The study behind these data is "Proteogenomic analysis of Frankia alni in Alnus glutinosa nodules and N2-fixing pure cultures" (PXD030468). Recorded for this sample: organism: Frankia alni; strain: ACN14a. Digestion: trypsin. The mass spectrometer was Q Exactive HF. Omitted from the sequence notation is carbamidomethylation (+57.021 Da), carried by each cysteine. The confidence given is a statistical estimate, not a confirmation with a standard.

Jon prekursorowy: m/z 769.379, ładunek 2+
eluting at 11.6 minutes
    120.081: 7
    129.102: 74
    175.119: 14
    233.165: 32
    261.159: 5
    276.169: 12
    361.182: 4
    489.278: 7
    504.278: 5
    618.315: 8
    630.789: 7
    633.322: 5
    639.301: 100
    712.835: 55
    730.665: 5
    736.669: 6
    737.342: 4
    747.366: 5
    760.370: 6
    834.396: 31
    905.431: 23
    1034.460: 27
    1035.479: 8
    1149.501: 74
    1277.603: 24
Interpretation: no confident match
Observed mass: 1536.743 Da